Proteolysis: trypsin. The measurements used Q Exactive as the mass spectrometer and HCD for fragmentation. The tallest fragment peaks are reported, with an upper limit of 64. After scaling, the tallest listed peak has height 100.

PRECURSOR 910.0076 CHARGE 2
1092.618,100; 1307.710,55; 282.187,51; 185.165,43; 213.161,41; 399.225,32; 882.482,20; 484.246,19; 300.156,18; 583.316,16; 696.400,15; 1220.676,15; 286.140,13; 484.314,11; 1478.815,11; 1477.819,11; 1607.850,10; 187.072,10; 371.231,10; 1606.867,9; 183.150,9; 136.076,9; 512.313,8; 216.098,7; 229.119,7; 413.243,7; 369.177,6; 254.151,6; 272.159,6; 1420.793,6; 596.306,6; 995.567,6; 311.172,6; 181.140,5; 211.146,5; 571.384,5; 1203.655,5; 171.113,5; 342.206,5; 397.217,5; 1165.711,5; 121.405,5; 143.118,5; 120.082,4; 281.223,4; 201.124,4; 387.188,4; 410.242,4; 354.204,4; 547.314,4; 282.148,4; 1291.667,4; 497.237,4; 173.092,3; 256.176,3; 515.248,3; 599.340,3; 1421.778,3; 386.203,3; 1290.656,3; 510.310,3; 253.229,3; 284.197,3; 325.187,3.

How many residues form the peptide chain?
Peptide length = 16 residues.

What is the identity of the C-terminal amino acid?
R, that is, arginine.

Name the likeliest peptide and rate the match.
{"IVEGISQPIWLVSDTR[Label:13C(6)]": 0.99}

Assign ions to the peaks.
int GI-CO at 143.118, int GI at 171.113, y1 at 181.140, int PI-CO at 183.150, a2 at 185.165, int EG at 187.072, int IS at 201.124, int PI at 211.146, b2 at 213.161, int SQ at 216.098, int VE at 229.119, int EGI-H2O at 282.148, y2 at 282.187, int VEG at 286.140, int EGI at 300.156, b3 at 342.206, a4 at 371.231, int GISQ at 386.203, int EGIS at 387.188, y3 at 397.217, b4 at 399.225, y4 at 484.246, a5 at 484.314, int PIWL at 510.310, b5 at 512.313, y5 at 583.316, b6 at 599.340, y6 at 696.400, y7 at 882.482, y8 at 995.567, y9 at 1092.618, y10-NH3 at 1203.655, y10 at 1220.676, y11 at 1307.710, y12 at 1420.793, y13 at 1477.819, y13 13C at 1478.815, y14 at 1606.867

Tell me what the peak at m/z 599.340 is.
The peak at m/z 599.340 is assigned to b6, which represents the first 6 residues (IVEGIS), charge 1+.

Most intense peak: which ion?
Peak m/z 1092.618 -> y9: the last 9 residues (PIWLVSDTR), charge 1+.

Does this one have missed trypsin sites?
There are none.

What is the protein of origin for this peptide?
Phosphomevalonate kinase (PMVK, Q15126), residues 95 to 110.